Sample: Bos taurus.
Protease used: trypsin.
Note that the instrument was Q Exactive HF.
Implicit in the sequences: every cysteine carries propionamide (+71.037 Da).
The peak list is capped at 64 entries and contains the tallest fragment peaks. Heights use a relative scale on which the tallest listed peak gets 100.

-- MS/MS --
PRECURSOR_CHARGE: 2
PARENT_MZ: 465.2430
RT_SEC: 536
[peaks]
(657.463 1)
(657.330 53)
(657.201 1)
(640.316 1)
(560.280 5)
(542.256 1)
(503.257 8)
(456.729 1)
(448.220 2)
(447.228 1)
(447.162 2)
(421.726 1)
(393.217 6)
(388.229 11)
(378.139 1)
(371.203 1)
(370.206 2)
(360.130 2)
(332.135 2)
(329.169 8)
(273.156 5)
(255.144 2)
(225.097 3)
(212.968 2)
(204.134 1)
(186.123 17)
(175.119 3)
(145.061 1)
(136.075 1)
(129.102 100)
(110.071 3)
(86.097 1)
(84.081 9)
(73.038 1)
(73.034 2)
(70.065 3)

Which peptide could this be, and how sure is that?
- SGKPGDNVR (prob. 99%)

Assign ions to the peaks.
657.33: y(6) | 186.12: int. GK | 388.23: y(3) | 84.08: immonium K-17 | 503.26: y(4) | 329.17: y(6)^2+ | 393.22: y(7)^2+ | 273.16: b(3) | 560.28: y(5) | 175.12: y(1) | 70.07: immonium P | 255.14: b(3)-18 | 370.21: b(4) | 456.73: parent-17^2+ | 371.20: y(3)-17 | 421.73: y(8)^2+ | 542.26: b(6) | 145.06: b(2)

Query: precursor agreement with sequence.
m/z (calc) = 465.2436; error = -1.3 ppm.